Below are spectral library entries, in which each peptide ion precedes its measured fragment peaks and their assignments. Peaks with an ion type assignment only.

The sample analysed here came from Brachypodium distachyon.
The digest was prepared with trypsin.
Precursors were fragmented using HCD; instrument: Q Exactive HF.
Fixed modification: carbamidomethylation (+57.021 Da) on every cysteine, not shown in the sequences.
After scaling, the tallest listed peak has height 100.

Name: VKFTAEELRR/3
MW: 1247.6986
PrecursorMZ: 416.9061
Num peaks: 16
112.087 11 imm. R-NH3
120.081 53 imm. F
175.119 98 y1
222.656 10 y3++
228.172 13 b2
287.179 6 y4++
387.214 7 y6++
437.740 28 y7++
444.301 6 y3
502.275 7 y8-H2O++
511.275 100 y8++
575.323 19 y9++
685.362 10 y5-NH3
702.392 7 y5
756.398 13 y6-NH3
773.427 7 y6
Match probability: 99%

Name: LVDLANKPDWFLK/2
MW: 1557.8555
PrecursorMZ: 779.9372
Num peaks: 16
120.081 34 imm. F
129.102 100 y1-H2O
130.086 25 y1-NH3
147.113 54 y1
159.091 18 imm. W
185.165 67 a2
213.159 22 b2
260.197 21 y2
300.155 52 internal DLA
328.186 71 b3
399.222 19 internal VDLA
407.266 10 y3
593.342 18 y4
805.425 39 y6
1118.594 16 y9
1346.705 10 y11
Match probability: 99%